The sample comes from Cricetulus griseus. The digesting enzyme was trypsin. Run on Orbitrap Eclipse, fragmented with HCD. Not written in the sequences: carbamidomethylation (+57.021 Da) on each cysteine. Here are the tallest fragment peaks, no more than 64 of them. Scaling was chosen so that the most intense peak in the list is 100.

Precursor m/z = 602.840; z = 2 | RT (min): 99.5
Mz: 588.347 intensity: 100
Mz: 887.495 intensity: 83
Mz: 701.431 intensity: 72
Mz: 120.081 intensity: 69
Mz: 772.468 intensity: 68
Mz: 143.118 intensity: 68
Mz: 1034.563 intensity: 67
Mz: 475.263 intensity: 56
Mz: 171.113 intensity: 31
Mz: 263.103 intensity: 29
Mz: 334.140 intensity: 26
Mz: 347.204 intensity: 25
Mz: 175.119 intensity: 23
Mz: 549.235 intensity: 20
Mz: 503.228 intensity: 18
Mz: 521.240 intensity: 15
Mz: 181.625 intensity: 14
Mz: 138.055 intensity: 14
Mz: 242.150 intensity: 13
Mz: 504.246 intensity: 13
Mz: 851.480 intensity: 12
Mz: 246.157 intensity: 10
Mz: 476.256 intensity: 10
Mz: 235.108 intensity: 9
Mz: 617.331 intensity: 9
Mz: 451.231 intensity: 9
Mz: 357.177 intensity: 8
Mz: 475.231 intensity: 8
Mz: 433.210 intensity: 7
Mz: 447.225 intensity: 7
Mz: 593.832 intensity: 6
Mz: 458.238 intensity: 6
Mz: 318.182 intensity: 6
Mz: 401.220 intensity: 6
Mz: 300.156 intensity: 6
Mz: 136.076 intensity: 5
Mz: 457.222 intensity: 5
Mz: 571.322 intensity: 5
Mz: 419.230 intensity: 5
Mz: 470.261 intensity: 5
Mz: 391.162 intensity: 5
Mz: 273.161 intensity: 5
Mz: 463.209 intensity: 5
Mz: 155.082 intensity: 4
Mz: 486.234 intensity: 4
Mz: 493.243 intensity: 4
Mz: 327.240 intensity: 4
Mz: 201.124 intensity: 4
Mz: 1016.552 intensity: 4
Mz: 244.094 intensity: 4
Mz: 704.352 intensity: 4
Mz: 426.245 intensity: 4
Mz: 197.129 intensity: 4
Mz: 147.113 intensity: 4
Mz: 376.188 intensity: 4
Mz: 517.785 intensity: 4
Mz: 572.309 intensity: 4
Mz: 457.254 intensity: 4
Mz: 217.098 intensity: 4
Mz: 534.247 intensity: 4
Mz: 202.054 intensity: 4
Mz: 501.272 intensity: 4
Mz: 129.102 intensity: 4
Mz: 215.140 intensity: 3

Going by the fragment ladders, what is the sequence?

Taking the precursor at m/z 602.840 with its charge of 2+, we get a neutral mass of 1203.665 Da.

We read the y series from the C-terminus, starting from water plus a proton (19.018):
y1 175.119: +156.101 = R
y2 246.157: +71.038 = A
y3 347.204: +101.047 = T
y4 475.263: +128.059 = Q
y5 588.347: +113.084 = L/I
y6 701.431: +113.084 = L/I
y7 772.468: +71.037 = A
y8 887.495: +115.027 = D
y9 1034.563: +147.068 = F
Delta mass, final y ion to intact peptide (MH+): 170.11 = a mass that would fit A + V, or G + L/I

In the b series, reading runs from the N-terminus and begins at a proton (1.007):
b2 171.113: +170.106 = a mass that would fit A + V, or G + L/I
b3 318.182: +147.069 = F
b4 433.210: +115.028 = D
b5 504.246: +71.036 = A
b6 617.331: +113.085 = L/I

From these steps alone: {170.106}FDALLQTAR. I and L are not distinguished.

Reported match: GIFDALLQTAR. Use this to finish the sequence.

170.106: GI, 170.106 by calculation
Calculated mass 1203.661 Da; observed 1203.665 Da.

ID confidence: very strong
Peak identities:
120.081 immonium F
143.118 a2
171.113 b2
175.119 y1
235.108 int(FD-CO)
242.150 int(LQ)
246.157 y2
263.103 int(FD)
300.156 int(DAL)
318.182 b3
334.140 int(FDA)
347.204 y3
376.188 int(IFD)
433.210 b4
447.225 int(IFDA)
457.254 y4-H2O
458.238 y4-NH3
475.263 y4
486.234 b5-H2O
504.246 b5
517.785 y9++
571.322 y5-NH3
588.347 y5
593.832 precursor-H2O++
617.331 b6
701.431 y6
772.468 y7
887.495 y8
1016.552 y9-H2O
1034.563 y9